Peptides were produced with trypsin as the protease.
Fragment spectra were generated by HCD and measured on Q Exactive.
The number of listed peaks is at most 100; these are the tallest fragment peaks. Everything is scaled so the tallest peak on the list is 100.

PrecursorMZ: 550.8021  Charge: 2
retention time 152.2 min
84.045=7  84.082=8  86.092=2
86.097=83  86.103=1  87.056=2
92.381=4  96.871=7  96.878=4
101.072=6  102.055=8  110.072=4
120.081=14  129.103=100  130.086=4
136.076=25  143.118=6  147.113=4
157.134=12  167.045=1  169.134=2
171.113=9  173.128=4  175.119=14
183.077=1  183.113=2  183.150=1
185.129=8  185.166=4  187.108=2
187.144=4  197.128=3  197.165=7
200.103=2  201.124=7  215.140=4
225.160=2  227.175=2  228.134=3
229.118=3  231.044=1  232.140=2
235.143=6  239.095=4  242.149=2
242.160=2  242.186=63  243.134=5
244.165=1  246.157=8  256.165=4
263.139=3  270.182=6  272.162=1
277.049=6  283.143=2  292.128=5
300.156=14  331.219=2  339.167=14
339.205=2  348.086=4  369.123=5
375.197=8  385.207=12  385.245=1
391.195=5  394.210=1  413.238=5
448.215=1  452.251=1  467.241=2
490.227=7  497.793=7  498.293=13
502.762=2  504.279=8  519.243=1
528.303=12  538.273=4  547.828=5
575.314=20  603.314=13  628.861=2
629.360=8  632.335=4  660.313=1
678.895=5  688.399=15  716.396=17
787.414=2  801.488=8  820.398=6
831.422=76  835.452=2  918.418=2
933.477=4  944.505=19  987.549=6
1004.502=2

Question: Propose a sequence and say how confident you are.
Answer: [Carbamidomethyl]-VIDLLDEAR (85%) or something else (15%)

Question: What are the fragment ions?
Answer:
175.119	y1
246.157	y2
375.197	y3
490.227	y4
603.314	y5
716.396	y6
831.422	y7
944.505	y8
270.182	b2
385.207	b3
498.293	b4
129.103	a1
242.186	a2
201.124	internal ID-CO
227.175	internal LL
229.118	internal ID
84.045	imm E-H2O
86.097	imm L/I
102.055	imm E

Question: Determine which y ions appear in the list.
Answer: y1, y2, y3, y4, y5, y6, y7 and y8.

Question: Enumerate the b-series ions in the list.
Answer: b2, b3 and b4.

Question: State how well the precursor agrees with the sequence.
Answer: Since the calculated m/z is 550.8009, the error works out to +2.1 ppm.